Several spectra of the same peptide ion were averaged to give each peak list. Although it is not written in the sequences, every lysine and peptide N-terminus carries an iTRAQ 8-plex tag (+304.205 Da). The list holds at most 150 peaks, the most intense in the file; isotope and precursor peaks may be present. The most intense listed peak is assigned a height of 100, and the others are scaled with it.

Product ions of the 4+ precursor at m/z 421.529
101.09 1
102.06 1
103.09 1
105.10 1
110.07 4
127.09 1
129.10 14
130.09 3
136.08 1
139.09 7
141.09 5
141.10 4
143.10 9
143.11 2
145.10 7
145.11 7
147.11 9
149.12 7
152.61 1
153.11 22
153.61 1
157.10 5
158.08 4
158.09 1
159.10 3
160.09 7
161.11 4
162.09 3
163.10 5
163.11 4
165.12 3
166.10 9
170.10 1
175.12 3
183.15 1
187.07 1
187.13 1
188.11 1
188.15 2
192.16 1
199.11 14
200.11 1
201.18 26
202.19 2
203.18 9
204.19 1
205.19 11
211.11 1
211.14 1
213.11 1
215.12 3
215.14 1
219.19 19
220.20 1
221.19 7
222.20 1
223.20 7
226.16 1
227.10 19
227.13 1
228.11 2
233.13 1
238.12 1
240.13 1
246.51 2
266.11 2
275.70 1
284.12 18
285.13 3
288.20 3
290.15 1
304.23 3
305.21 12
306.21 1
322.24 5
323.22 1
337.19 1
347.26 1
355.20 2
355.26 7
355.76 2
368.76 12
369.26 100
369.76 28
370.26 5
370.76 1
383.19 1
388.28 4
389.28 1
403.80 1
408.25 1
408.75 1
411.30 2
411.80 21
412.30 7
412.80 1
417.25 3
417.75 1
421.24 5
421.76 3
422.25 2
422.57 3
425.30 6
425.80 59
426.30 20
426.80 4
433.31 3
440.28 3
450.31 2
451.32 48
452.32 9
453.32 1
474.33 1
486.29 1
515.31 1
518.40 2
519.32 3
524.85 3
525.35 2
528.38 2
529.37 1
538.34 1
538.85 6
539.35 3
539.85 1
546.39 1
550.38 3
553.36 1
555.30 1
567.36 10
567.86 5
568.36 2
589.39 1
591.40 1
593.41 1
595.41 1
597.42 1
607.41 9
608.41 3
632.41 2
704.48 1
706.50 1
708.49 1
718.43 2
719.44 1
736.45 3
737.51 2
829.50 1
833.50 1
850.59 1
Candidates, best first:
- KLPEGVK: 0.99
Formula: C56[13C]21H135N18[15N]3O19; Theoretical neutral mass: 1682.0859 Da; Backbone bonds with an ion: 6 of 6; From protein: Thiol:disulfide interchange protein DsbA (dsbA, P0AEG4); Species: Escherichia coli; Stretches of unproven order: none
What each peak is:
451.32  y1
226.16  y1²⁺
550.38  y2
275.70  y2²⁺
607.41  y3
736.45  y4
833.50  y5
417.25  y5²⁺
737.51  b1
369.26  b1²⁺
850.59  b2
425.80  b2²⁺
474.33  b3²⁺
538.85  b4²⁺
567.36  b5²⁺
433.31  y1-H2O
589.39  y3-H2O
718.43  y4-H2O
408.25  y5-H2O²⁺
266.11  int. PEG-H2O
284.12  int. PEG
383.19  int. PEGV
102.06  immonium E
305.21  intact tag
285.13  int. PEG isotope
306.21  intact tag isotope
369.76  b1²⁺ isotope
370.26  b1²⁺ 2nd isotope
370.76  b1²⁺ 3rd isotope
408.75  y5-H2O²⁺ isotope
417.75  y5²⁺ isotope
426.30  b2²⁺ isotope
426.80  b2²⁺ 2nd isotope
452.32  y1 isotope
453.32  y1 2nd isotope
539.35  b4²⁺ isotope
539.85  b4²⁺ 2nd isotope
567.86  b5²⁺ isotope
568.36  b5²⁺ 2nd isotope
608.41  y3 isotope
719.44  y4-H2O isotope

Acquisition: The sample was taken from Escherichia coli. Dissociation method: HCD.